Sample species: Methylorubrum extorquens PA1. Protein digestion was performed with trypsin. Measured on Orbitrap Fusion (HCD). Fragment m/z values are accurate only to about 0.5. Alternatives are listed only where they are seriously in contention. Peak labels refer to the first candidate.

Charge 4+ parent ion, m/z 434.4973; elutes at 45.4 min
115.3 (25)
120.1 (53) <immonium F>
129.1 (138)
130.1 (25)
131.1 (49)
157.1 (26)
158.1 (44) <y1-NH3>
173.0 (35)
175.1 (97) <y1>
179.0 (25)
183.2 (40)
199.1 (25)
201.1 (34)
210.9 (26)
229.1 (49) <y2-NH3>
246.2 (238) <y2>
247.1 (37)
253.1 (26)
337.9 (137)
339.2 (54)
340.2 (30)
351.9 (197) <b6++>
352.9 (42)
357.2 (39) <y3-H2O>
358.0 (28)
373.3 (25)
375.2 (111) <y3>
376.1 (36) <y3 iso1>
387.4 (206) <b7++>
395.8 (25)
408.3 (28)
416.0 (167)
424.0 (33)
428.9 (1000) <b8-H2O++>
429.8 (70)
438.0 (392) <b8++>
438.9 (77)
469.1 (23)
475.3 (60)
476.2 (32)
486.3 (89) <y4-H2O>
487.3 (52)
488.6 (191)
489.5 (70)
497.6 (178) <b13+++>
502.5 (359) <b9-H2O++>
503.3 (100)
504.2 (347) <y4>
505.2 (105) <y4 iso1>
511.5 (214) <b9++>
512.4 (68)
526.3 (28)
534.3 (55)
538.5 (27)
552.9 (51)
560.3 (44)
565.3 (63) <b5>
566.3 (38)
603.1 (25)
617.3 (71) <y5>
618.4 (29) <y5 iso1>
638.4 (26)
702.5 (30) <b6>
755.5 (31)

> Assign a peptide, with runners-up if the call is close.
IRPVVHATFPLEEAR
Certainty: 99%

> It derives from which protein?
NAD(P)H-quinone oxidoreductase (BK022_06115, A0A1S1P2Y5), residues 301 to 315.

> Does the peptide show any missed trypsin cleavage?
Missed cleavages: none.

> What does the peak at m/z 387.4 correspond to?
Identity of m/z 387.4: b7++ - the first 7 residues (IRPVVHA), charge 2+.